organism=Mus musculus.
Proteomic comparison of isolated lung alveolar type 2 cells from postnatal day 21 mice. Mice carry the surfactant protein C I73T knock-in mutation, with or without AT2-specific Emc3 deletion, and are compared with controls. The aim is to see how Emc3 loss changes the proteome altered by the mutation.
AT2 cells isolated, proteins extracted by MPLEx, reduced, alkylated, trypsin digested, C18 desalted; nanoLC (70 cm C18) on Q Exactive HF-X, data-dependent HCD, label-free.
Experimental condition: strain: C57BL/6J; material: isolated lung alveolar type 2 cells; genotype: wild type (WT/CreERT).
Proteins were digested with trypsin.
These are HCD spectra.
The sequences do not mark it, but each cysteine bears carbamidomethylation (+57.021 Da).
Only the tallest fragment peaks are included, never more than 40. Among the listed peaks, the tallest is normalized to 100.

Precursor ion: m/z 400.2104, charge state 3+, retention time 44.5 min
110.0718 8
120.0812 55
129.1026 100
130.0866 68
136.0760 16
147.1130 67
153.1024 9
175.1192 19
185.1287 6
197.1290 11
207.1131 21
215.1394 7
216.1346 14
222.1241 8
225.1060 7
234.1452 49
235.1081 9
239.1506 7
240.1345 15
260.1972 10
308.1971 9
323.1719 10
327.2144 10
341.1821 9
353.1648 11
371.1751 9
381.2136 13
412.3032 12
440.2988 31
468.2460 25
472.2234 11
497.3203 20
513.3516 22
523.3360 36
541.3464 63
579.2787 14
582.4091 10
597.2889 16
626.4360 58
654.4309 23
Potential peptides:
#1 QKMTLESFSK: 99%
Monoisotopic mass: 1197.6064 Da | Mass error: +2.5 ppm | Intensity explained: 51% | Backbone bonds with an ion: 5 of 9 | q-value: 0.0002 | Protein's organism: Mus musculus | Neutral mass: 1197.609 Da
Marked peaks: y1-H2O (129.1026) | y1-NH3 (130.0866) | y1 (147.1130) | imm(F) (120.0812) | y2 (234.1452) | y4 (468.2460) | y5 (597.2889) | b2-NH3 (240.1345) | y2-H2O (216.1346) | y5-H2O (579.2787) | y3 (381.2136) | b4-NH3 (472.2234) | b3-NH3 (371.1751) | b2-H2O (239.1506)
Probable second peptide in the scan: RGILTLK/2 at m/z 400.77, with y2 (260.1972) | b3 (327.2144) | b4 (440.2988) | b5 (541.3464) | b6 (654.4309)